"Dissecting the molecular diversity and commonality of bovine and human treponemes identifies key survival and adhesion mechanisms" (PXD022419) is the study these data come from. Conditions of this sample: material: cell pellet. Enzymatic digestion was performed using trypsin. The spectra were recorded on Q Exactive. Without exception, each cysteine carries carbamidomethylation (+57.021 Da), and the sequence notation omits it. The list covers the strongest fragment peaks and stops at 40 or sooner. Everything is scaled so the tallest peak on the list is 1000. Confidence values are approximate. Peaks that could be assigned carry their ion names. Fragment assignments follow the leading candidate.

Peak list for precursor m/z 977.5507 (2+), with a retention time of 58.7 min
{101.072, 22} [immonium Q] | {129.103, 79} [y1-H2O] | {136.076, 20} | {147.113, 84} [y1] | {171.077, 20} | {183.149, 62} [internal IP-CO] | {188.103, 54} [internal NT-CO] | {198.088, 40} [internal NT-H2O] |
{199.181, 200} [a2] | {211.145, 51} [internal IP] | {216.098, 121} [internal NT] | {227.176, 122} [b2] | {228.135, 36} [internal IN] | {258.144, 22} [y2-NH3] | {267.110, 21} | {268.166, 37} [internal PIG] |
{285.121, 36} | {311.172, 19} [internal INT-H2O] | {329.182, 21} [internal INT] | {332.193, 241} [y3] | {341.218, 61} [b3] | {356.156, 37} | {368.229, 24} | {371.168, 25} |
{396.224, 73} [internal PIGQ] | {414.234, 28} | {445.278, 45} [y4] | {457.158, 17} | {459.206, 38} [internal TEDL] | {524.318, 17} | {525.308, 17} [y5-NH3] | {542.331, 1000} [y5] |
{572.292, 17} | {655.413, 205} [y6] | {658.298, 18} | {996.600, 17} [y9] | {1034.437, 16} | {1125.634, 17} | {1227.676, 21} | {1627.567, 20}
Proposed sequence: LINTSAQTEDLIIPIGQK
Assignment confidence: 0.99
Lower-ranked matches: none
Modifications: none
Theoretical neutral mass: 1953.0783 Da
Mass error: +4.4 ppm
Protein match: Flagellar hook protein FlgE (HMPREF9195_01563, A0AA87NRA0)
Location: 148-165
Precursor neutral mass: 1953.087 Da